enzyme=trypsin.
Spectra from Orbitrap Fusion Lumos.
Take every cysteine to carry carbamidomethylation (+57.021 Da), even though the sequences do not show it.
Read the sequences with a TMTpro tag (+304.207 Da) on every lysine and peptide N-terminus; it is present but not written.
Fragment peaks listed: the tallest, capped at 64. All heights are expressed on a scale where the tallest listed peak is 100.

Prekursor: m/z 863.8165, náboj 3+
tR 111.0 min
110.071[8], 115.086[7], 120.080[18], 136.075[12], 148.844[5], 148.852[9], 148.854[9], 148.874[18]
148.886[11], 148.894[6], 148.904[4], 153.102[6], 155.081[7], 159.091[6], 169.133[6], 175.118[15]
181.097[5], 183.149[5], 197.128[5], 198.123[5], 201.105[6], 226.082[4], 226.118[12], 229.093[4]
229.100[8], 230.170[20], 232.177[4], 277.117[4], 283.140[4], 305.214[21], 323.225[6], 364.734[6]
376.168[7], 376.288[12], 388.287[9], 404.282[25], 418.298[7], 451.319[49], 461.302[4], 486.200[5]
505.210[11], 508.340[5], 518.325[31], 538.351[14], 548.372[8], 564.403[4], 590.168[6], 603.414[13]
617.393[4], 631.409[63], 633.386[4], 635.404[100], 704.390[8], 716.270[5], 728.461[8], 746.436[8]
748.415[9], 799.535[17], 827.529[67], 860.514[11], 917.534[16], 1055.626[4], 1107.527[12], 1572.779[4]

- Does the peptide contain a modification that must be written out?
  The answer is no.

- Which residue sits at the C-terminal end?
  The residue is lysine (K).

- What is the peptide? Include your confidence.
  VNLPVPMFENNLGPQPSK (confidence 0.99)

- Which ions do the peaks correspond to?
  451.319 is y1 +K; 538.351 is y2 +S; 635.404 is y3 +P; 860.514 is y5 +PQ; 917.534 is y6 +G; 404.282 is b1 +V; 518.325 is b2 +N; 631.409 is b3 +L; 728.461 is b4 +P; 827.529 is b5 +V; 1055.626 is b7 +PM; 617.393 is y3-H2O; 746.436 is y4-NH3; 376.288 is a1; 603.414 is a3; 799.535 is a5; 155.081 is int. GP; 169.133 is int. PV-CO; 197.128 is int. PV; 198.123 is int. PQ-CO; 201.105 is int. PM-CO; 226.118 is int. PQ; 229.093 is int. NN; 229.100 is int. PM; 277.117 is int. FE; 283.140 is int. GPQ; 376.168 is int. PMF; 505.210 is int. PMFE; 120.080 is imm F; 305.214 is whole tag

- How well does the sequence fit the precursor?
  Calc. m/z 863.8167, error -0.2 ppm.